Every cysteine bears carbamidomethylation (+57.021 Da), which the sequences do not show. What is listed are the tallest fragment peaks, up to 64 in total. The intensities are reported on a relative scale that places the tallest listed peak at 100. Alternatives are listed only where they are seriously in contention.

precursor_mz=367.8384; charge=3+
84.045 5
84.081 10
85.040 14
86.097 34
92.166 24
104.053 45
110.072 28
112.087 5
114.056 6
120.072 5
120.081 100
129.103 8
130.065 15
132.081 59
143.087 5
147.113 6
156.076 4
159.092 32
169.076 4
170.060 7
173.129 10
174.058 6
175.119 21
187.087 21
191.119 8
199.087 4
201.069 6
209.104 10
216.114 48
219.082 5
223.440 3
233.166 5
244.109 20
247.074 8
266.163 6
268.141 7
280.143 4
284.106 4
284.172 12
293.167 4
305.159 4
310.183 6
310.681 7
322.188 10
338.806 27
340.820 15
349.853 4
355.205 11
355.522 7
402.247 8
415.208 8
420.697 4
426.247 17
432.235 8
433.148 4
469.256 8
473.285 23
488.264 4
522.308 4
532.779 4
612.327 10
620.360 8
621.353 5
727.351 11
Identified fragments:
y1+: 147.113
y2+: 284.172
y3+: 355.205
y4+: 426.247
y5+: 612.327
y6+: 727.351
b2+: 244.109
y1-H2O+: 129.103
y2-H2O+: 266.163
y7-H2O++: 420.697
a2+: 216.114
int AAH: 280.143
imm K-NH3: 84.081
imm M: 104.053
imm H: 110.072
imm W: 159.092
Possible sequences: {"GWMDWAAHK": 0.99}
Monoisotopic mass: 1100.4862 Da
Bond coverage: 7 of 8
Order not fixed by the main ion series: G1-W2

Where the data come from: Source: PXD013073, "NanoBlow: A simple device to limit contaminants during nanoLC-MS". The sample was taken from Mus musculus. Sample conditions: material: brain tryptic digest; dose: 100 ng peptide injected. The peptides result from digestion with trypsin. Instrument: Q Exactive (fragmentation by HCD).